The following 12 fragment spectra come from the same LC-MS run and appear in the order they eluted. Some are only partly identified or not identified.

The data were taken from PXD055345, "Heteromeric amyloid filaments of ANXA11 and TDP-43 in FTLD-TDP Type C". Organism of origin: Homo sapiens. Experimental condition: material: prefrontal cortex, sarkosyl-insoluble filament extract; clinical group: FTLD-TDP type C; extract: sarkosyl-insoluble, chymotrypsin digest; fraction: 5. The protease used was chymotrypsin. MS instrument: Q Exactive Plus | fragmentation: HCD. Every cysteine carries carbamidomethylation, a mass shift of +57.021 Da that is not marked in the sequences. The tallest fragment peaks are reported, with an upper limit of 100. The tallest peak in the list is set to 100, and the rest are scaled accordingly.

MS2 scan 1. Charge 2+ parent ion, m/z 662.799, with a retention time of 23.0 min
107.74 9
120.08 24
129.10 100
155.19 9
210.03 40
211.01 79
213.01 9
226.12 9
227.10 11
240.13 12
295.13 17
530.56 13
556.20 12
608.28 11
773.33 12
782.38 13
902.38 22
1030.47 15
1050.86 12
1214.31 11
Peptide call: KDVEEGDEKFE
Conf.: highly likely, 90%
PTMs: none
Observed mass: 1323.583 Da
Fragment ions: 120.08 -> Imm-F, 902.38 -> b8, 295.13 -> y2, 1030.47 -> b9, 773.33 -> b7, 227.10 -> b2-NH3, 226.12 -> b2-H2O

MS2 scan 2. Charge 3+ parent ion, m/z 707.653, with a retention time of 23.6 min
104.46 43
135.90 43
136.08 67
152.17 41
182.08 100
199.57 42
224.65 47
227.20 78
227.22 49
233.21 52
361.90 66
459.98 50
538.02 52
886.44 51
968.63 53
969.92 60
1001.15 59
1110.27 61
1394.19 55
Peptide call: no peptide assigned
Observed mass: 2119.937 Da

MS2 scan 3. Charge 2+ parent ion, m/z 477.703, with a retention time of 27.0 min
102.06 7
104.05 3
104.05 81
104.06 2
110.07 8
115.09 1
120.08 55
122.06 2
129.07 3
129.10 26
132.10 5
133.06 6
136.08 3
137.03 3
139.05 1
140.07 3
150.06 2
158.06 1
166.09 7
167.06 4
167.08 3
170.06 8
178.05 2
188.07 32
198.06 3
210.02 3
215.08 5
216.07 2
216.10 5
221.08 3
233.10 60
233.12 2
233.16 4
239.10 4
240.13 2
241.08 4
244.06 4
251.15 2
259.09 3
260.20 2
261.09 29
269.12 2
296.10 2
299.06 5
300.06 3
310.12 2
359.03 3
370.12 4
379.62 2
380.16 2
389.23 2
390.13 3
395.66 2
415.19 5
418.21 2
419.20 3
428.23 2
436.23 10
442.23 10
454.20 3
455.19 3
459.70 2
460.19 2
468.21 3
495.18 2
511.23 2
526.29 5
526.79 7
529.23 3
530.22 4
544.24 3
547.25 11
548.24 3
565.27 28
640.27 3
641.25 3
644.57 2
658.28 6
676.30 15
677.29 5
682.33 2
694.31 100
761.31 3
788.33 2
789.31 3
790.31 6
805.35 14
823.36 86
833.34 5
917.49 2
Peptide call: MEEERNF
Conf.: highly likely, 85%
Next best: other (less likely, 15%)
PTMs: none
Observed mass: 953.391 Da
Fragment ions: 694.31 -> y5, 823.36 -> y6, 104.05 -> Imm-M, 233.10 -> a2, 120.08 -> Imm-F, 261.09 -> b2, 565.27 -> y4, 676.30 -> y5-H2O, 805.35 -> y6-H2O, 436.23 -> y3, 166.09 -> y1, 102.06 -> Imm-E, 677.29 -> y5-NH3, 415.19 -> internal EER, 241.08 -> internal EE-H2O, 259.09 -> internal EE, 544.24 -> internal EEER, 789.31 -> b6, 419.20 -> y3-NH3, 390.13 -> b3, 529.23 -> internal EERN, 548.24 -> y4-NH3

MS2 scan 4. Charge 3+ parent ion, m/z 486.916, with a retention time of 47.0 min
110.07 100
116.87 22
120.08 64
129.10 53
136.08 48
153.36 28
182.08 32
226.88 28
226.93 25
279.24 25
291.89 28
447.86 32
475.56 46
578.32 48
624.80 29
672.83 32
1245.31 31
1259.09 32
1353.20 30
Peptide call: no reliable match
Observed mass: 1457.726 Da

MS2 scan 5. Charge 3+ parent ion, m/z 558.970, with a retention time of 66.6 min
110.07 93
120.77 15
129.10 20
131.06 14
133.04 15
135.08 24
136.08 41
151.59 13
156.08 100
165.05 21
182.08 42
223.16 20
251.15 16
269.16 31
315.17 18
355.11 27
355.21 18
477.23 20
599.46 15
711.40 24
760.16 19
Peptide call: no confident match
Observed mass: 1673.888 Da

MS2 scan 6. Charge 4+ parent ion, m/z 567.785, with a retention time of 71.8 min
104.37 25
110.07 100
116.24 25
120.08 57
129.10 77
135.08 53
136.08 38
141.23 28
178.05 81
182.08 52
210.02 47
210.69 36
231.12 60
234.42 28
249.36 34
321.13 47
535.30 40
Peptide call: not identified
Observed mass: 2267.111 Da

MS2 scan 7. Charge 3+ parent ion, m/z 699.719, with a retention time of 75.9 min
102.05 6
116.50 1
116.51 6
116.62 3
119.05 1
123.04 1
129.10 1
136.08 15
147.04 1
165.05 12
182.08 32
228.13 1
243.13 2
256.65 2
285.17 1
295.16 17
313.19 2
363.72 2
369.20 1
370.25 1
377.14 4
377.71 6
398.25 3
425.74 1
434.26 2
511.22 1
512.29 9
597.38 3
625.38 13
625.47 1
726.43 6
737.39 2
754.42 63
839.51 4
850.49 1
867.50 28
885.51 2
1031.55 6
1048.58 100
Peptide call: ELAVGQRIRRGSIGVWHY
Conf.: less likely, 35%
Next best: other (more likely than not, 65%)
Observed mass: 2096.135 Da
Fragment ions: 754.42 -> b7, 182.08 -> y1, 867.50 -> b8, 136.08 -> Imm-Y, 726.43 -> a7, 377.71 -> b7 2+, 102.05 -> a1, 839.51 -> a8, 398.25 -> internal QRI, 737.39 -> b7-NH3, 434.26 -> b8 2+, 243.13 -> b2, 285.17 -> internal QR, 369.20 -> b7-NH3 2+, 425.74 -> b8-NH3 2+, 228.13 -> internal AVG

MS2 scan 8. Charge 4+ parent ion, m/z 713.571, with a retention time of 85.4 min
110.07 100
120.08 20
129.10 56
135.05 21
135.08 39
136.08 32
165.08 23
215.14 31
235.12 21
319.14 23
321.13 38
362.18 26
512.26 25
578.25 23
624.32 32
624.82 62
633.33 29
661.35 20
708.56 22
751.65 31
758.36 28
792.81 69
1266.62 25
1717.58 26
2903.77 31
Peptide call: unidentified
Observed mass: 2850.255 Da

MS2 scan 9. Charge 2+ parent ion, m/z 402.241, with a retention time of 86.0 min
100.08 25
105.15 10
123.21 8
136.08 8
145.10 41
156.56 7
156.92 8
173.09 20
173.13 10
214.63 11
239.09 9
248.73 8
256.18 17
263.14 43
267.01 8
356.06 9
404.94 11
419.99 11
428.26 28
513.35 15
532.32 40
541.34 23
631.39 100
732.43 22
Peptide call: ATVRLPF
Conf.: highly likely, 95%
PTMs: none
Observed mass: 802.467 Da
Fragment ions: 631.39 -> y5, 263.14 -> y2, 145.10 -> a2, 532.32 -> y4, 428.26 -> b4, 541.34 -> b5, 732.43 -> y6, 173.09 -> b2, 256.18 -> internal VR, 513.35 -> a5, 214.63 -> b4 2+

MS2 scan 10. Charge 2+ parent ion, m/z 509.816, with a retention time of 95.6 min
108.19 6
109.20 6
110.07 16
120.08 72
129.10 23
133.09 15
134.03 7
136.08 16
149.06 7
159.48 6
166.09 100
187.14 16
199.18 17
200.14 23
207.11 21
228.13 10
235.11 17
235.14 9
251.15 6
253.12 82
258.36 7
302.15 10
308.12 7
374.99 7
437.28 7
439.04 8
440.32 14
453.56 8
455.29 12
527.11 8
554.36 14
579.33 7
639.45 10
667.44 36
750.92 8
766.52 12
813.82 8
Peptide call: NLKVVLVSF
Conf.: almost certain, 98%
PTMs: none
Observed mass: 1017.617 Da
Fragment ions: 166.09 -> y1, 253.12 -> y2, 120.08 -> Imm-F, 667.44 -> b6, 200.14 -> a2, 235.11 -> y2-H2O, 440.32 -> internal LKVV, 554.36 -> b5, 766.52 -> b7, 455.29 -> b4, 228.13 -> b2, 639.45 -> a6, 437.28 -> b4-H2O

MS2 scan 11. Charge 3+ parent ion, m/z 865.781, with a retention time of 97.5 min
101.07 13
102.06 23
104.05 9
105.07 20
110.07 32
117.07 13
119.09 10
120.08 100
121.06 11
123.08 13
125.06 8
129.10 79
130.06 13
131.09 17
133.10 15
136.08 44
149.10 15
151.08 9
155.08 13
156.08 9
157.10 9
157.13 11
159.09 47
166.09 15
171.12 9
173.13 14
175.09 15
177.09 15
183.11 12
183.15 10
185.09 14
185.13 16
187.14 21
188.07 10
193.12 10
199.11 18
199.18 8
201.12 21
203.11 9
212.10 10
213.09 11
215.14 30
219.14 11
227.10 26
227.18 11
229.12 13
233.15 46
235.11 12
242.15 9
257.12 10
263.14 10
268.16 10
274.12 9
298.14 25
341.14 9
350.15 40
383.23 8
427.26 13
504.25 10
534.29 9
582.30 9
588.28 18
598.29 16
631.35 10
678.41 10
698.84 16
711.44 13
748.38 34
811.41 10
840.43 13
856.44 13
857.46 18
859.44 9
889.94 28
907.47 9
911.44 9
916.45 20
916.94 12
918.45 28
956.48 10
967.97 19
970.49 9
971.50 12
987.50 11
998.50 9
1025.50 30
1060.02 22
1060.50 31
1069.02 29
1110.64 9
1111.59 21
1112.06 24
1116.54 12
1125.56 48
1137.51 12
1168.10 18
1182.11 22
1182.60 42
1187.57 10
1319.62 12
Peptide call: SARPADEIAVDRDVPWGVDSLITL
Conf.: highly likely, 90%
PTMs: none
Observed mass: 2594.321 Da
Fragment ions: 1125.56 -> b11, 159.09 -> Imm-W, 233.15 -> y2, 748.38 -> b14 2+, 1060.50 -> b20-NH3 2+, 1025.50 -> b19 2+, 215.14 -> y2-H2O, 1069.02 -> b20 2+, 918.45 -> b17 2+, 889.94 -> b16 2+, 102.06 -> Imm-E, 1182.11 -> b22 2+, 1060.02 -> b20-H2O 2+, 967.97 -> b18 2+, 598.29 -> b6, 698.84 -> b13 2+, 840.43 -> b8, 1116.54 -> b21-H2O 2+

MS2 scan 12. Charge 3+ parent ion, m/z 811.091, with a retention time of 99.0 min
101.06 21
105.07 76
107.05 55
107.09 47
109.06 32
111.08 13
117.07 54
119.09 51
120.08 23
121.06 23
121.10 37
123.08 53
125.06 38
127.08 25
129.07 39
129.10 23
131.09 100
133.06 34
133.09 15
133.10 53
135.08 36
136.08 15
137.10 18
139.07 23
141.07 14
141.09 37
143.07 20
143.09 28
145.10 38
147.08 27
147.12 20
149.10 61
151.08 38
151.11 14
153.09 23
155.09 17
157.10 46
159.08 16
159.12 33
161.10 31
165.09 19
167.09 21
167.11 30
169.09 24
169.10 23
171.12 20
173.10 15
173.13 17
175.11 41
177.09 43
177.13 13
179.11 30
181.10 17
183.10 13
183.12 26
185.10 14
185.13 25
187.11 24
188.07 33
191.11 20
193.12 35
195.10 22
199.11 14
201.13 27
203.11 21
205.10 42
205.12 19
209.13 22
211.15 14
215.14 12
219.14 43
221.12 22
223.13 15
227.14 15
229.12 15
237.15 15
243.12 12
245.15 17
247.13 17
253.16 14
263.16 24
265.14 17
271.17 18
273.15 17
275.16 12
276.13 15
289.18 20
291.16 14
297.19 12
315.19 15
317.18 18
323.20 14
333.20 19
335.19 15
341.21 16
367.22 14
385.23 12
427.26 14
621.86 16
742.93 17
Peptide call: no peptide assigned
Observed mass: 2430.251 Da